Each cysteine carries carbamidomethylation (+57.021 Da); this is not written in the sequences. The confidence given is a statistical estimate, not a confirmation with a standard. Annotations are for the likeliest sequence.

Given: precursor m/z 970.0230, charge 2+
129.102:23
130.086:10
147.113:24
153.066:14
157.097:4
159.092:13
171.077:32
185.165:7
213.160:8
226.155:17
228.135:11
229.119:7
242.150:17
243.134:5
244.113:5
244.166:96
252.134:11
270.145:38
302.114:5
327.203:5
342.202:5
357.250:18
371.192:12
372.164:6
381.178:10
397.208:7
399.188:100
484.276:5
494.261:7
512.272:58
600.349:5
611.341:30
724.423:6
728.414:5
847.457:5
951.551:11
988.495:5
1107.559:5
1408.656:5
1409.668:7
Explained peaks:
129.102 → y1-H2O
130.086 → y1-NH3
147.113 → y1
153.066 → b2-H2O
157.097 → internal GV
159.092 → imm(W)
171.077 → b2
185.165 → internal IV-CO
213.160 → internal IV
226.155 → y2-H2O
228.135 → internal LN
229.119 → internal VE
242.150 → a3
243.134 → internal EI
244.166 → y2
252.134 → b3-H2O
270.145 → b3
327.203 → internal VLN
342.202 → internal VEI
357.250 → y3
371.192 → a4
372.164 → internal QGW
381.178 → b4-H2O
399.188 → b4
484.276 → a5
494.261 → b5-H2O
512.272 → b5
600.349 → y5
611.341 → b6
724.423 → b7
728.414 → y6
951.551 → b9
988.495 → y8
Best candidate: [Acetyl]-AGVEIVLNLMEQGWIPK
Match confidence: good
Calculated mass: 1938.0285 Da; Protein: Oligopeptide/dipeptide ABC transporter, periplasmic peptide-binding protein, putative (TDE_0985, Q73P15); Position in protein: 476-492

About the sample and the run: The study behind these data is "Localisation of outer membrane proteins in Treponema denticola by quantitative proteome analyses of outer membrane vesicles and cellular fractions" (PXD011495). Source organism: Treponema denticola ATCC 35405. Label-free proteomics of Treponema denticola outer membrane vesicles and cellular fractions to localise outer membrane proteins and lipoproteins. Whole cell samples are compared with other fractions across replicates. Recorded for this sample: strain: ATCC 35405. The proteins were cleaved with trypsin. Setup: Q Exactive, HCD.